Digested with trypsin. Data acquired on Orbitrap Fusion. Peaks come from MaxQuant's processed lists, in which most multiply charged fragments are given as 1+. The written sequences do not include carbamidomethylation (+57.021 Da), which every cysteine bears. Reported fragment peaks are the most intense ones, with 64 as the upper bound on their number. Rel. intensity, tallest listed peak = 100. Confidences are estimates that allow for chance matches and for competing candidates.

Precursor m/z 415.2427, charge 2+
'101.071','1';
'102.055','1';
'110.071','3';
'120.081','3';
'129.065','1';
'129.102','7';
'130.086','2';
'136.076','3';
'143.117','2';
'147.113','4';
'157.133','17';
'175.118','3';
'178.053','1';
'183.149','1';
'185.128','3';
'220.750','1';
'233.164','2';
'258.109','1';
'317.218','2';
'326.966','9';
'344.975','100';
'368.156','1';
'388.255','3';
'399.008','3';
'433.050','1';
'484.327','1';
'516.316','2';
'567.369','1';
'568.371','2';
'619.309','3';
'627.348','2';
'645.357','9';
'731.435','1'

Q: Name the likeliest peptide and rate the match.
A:
#1 ALEQAGLK, probability 99%

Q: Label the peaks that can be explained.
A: 147.11 y1 +K, 317.22 y3 +GL, 388.26 y4 +A, 516.32 y5 +Q, 645.36 y6 +E, 185.13 b2 +AL, 129.10 y1-H2O, 130.09 y1-NH3, 627.35 y6-H2O, 157.13 a2, 101.07 immonium Q, 102.06 immonium E

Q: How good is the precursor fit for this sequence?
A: The error is +0.4 ppm, given a calculated m/z of 415.2425.

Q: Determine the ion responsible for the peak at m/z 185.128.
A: The peak at m/z 185.128 belongs to b2, i.e. the first 2 residues (AL), charge 1+.

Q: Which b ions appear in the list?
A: b2.

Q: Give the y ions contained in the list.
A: y1, y3, y4, y5 and y6.